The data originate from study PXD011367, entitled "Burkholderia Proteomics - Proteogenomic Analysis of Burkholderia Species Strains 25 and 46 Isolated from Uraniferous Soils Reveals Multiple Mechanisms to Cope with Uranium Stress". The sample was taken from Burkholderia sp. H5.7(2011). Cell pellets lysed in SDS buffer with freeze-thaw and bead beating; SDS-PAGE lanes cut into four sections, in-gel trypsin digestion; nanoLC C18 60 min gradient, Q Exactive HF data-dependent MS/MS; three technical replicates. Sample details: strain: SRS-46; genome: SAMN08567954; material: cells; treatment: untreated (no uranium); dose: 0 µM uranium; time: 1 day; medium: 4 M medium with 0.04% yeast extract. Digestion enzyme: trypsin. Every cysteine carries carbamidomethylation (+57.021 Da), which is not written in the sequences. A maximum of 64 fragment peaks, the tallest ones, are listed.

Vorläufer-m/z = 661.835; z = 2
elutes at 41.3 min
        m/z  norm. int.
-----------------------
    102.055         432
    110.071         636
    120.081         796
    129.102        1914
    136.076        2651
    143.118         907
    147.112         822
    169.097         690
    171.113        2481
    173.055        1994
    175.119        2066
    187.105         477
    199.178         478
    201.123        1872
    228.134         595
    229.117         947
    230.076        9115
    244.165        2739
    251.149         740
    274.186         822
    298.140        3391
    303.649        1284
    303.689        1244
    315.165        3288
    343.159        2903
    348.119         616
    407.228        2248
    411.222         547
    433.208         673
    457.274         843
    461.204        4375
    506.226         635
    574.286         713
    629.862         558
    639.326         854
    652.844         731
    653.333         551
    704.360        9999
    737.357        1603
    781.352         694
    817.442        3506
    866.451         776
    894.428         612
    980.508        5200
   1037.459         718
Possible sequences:
- DGGLYLPAEYPK	99%
Mods: none | Formula: C62H91N13O19 | Theoretical neutral mass: 1321.6554 Da | Explained intensity: 74% | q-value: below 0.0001 | Neutral mass: 1321.655 Da
Peak identities:
  147.112 y1
  244.165 y2
  407.228 y3
  704.360 y6
  817.442 y7
  980.508 y8
  173.055 b2
  230.076 b3
  343.159 b4
  506.226 b5
  129.102 y1-H2O
  315.165 a4
  143.118 internal GL-CO
  169.097 internal PA
  171.113 internal GL
  228.134 internal GGL
  298.140 internal PAE
  411.222 internal LPAE
  461.204 internal PAEY
  102.055 E immonium
  136.076 Y immonium